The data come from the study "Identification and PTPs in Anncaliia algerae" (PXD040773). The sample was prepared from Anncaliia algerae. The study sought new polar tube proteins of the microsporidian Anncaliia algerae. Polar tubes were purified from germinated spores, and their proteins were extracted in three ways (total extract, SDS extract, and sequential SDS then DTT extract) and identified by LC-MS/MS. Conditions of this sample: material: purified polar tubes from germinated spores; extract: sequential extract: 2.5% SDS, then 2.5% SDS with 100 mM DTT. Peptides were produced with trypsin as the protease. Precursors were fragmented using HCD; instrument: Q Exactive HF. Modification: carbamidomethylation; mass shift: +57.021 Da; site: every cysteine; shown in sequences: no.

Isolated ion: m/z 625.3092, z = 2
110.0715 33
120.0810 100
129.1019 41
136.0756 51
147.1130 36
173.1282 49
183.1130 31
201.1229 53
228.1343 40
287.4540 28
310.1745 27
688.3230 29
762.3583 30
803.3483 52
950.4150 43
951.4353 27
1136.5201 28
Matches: {"ISVFDTNYYK": "99%"}
Formula: C59H84N12O18 | Monoisotopic mass: 1248.6027 Da | Intensity explained: 77% | Backbone bonds with an ion: 7 of 9 | Protein: Coatomer WD associated region domain-containing protein (H312_03026, A0A059EY12) | Organism: Anncaliia algerae | Measured neutral mass: 1248.604 Da | Order taken from the database: T6-Y8
Assignments:
y1: 147.1130
y2: 310.1745
y5: 688.3230
y6: 803.3483
y7: 950.4150
y9: 1136.5201
b2: 201.1229
y1-H2O: 129.1019
b2-H2O: 183.1130
a2: 173.1282
imm(F): 120.0810
imm(Y): 136.0756